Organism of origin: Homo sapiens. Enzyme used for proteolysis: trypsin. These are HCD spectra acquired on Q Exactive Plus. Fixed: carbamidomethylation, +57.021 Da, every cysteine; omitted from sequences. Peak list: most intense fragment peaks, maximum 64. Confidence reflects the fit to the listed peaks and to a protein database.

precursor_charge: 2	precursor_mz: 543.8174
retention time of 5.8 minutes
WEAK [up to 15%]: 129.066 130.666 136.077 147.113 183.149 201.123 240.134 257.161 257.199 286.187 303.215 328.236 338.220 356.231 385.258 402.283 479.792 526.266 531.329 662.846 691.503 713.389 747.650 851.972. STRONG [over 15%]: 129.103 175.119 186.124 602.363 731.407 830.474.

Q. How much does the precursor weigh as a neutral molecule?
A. 1085.620 Da. Working: subtract the proton mass 1.00728 from the m/z, then multiply by 2.

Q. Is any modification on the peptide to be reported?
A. None.

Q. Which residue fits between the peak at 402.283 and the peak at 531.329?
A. The residue matching the gap of 129.046 is glutamate (E), residue mass 129.043.

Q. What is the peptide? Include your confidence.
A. AGKVEAEVKR, 99%

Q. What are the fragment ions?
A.
y1 175.119
y2 303.215
y3 402.283
y4 531.329
y5 602.363
y6 731.407
y7 830.474
y8^2 479.792
b2 129.066
b3 257.161
b4 356.231
y2-17 286.187
y3-17 385.258
y6-18 713.389
b3-17 240.134
b4-18 338.220
a4 328.236
internal GK 186.124

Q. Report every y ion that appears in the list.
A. y1, y2, y3, y4, y5, y6, y7 and y8.

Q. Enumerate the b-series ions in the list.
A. b2, b3 and b4.

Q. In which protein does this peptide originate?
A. Structural maintenance of chromosomes protein 4 (SMC4, Q9NTJ3), residues 877 to 886.

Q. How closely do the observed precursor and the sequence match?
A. Calc. m/z 543.8169, error +0.9 ppm.